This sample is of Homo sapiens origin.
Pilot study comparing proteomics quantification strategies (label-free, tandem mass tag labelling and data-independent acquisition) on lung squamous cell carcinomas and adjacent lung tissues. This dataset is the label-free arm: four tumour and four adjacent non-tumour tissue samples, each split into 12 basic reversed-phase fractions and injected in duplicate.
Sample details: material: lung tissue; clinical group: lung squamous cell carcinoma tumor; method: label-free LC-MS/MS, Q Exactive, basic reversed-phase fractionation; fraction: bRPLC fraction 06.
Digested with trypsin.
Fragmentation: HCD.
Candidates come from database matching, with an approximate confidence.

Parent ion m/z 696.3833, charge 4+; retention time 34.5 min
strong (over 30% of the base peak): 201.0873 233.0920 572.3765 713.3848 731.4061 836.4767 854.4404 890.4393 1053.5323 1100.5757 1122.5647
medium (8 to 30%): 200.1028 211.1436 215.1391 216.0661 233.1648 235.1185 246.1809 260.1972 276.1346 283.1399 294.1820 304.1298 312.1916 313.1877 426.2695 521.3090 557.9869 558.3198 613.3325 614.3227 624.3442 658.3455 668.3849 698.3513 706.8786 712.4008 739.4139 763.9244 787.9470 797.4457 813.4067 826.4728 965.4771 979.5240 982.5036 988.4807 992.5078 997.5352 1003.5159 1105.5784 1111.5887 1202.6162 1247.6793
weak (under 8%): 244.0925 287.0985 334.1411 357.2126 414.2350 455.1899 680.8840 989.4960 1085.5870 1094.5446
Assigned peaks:
260.1972 y2
572.3765 y5
1247.6793 y10
624.3442 y10(2+)
680.8840 y11(2+)
731.4061 y12(2+)
787.9470 y13(2+)
836.4767 y14(2+)
557.9869 y14(3+)
979.5240 y17(2+)
1085.5870 y19(2+)
201.0873 b2
613.3325 b6
712.4008 b7
997.5352 b10
1111.5887 b11
826.4728 y7-17
1094.5446 b11-17
287.0985 internal N[+0.9840]GN
294.1820 internal PIT-18
312.1916 internal PIT
313.1877 internal PSK
426.2695 internal PSKI
558.3198 y14(3+) 13C
Peptide candidates:
- AENGKLVIN[+0.9840]GNPITIFQERDPSKIK	0.85
- AEN[+0.9840]GKLVINGNPITIFQERDPSKIK	0.15
Too few site-determining ions to place the modification firmly.
Elemental formula: C123H204N34O39; Calculated monoisotopic mass: 2781.5025 Da; Share of listed intensity explained: 41%; Source protein: Glyceraldehyde-3-phosphate dehydrogenase (GAPDH, P04406); Residues: 62-86; Measured neutral mass: 2781.504 Da; Order not fixed by the main ion series: A1-E2, N3-L6, N9-G10, F16-D20, P21-K23, I24-K25